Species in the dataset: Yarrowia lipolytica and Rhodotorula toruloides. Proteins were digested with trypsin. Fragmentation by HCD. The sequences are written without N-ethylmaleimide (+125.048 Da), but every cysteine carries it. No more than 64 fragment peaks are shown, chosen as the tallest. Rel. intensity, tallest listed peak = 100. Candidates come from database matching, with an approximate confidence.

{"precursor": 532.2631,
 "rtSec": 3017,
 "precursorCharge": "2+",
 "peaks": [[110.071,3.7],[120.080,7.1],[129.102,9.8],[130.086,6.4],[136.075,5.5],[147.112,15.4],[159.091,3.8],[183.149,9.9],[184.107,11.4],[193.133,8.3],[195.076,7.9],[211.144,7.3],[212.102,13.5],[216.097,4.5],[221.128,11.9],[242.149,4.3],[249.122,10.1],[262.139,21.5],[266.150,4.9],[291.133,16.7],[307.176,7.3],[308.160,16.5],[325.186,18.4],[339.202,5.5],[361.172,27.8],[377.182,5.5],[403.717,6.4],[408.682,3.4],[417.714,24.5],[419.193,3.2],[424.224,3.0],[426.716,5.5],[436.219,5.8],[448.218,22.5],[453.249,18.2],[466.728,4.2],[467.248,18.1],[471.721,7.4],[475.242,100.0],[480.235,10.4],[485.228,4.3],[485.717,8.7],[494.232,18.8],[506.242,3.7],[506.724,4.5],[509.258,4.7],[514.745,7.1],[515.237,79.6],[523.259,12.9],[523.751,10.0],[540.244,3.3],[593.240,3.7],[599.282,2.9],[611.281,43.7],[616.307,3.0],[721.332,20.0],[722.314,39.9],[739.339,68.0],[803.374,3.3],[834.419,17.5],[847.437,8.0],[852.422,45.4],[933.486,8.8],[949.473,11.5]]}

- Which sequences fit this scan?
  NPLQYWDK (very high)

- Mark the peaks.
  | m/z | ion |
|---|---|
| 475.242 | y7++ |
| 739.339 | y5 |
| 852.422 | y6 |
| 611.281 | y4 |
| 722.314 | y5-NH3 |
| 361.172 | y5-H2O++ |
| 417.714 | y6-H2O++ |
| 448.218 | y3 |
| 262.139 | y2 |
| 721.332 | y5-H2O |
| 325.186 | b3 |
| 453.249 | b4 |
| 834.419 | y6-H2O |
| 308.160 | b3-NH3 |
| 147.112 | y1 |
| 212.102 | b2 |
| 523.259 | precursor-H2O++ |
| 949.473 | y7 |
| 184.107 | a2 |
| 523.751 | precursor-NH3++ |
| 183.149 | int(PL-CO) |
| 129.102 | y1-H2O |
| 195.076 | b2-NH3 |
| 211.144 | int(PL) |
| 307.176 | b3-H2O |
| 130.086 | y1-NH3 |
| 436.219 | b4-NH3 |
| 339.202 | int(PLQ) |
| 426.716 | y6++ |
| 136.075 | Y immonium |
| 242.149 | int(LQ) |
| 466.728 | y7-NH3++ |
| 159.091 | W immonium |
| 803.374 | int(PLQYWD) |
| 616.307 | b5 |
| 599.282 | b5-NH3 |

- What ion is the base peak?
  The ion y7++ accounts for m/z 475.242: the last 7 residues (PLQYWDK), charge 2+.